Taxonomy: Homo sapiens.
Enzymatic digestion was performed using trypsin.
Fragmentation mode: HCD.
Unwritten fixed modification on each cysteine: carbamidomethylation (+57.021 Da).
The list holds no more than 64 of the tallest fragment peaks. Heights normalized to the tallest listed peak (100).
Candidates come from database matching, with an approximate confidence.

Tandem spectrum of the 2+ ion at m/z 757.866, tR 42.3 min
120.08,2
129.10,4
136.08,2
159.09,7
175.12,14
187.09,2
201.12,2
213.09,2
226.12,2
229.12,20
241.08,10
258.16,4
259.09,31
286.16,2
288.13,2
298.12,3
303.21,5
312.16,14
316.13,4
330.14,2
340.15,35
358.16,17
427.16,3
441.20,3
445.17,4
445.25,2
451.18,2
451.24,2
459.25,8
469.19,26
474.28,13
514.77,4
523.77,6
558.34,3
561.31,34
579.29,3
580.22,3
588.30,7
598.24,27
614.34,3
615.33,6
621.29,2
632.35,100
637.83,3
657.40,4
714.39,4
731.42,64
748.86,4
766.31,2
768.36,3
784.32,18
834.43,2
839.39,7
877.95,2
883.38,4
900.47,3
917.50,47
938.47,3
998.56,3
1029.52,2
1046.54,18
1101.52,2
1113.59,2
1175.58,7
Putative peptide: [Gln->pyro-Glu]-QEVEEWVASGNKR (confidence 0.99)
Mods: cyclisation to pyroglutamate on the N-terminus; Molecular formula: C65H99N19O23; Matched intensity: 92%; Protein: Bifunctional methylenetetrahydrofolate dehydrogenase/cyclohydrolase, mitochondrial (MTHFD2, P13995); Location: 55-67; Taxon: Homo sapiens; Measured neutral mass: 1513.717 Da
Peak assignments: 159.09 W immonium | 175.12 y1 | 201.12 internal-EV-CO | 213.09 a2 | 229.12 internal-EV | 241.08 b2 | 258.16 internal-WV-CO | 259.09 internal-EE | 286.16 internal-WV | 288.13 internal-EW-CO | 298.12 internal-EW-H2O | 303.21 y2 | 312.16 a3 | 316.13 internal-EW | 340.15 b3 | 358.16 internal-EVE | 427.16 internal-EEW-H2O | 441.20 a4 | 445.17 internal-EEW | 451.18 b4-H2O | 459.25 y8++ | 469.19 b4 | 474.28 y4 | 514.77 y9-H2O++ | 523.77 y9++ | 561.31 y5 | 579.29 y10-H2O++ | 580.22 b5-H2O | 588.30 y10++ | 598.24 b5 | 614.34 y6-H2O | 615.33 y6-NH3 | 632.35 y6 | 637.83 y11++ | 714.39 y7-NH3 | 731.42 y7 | 748.86 precursor-H2O++ | 766.31 b6-H2O | 784.32 b6 | 883.38 b7 | 900.47 y8-NH3 | 917.50 y8 | 1046.54 y9 | 1175.58 y10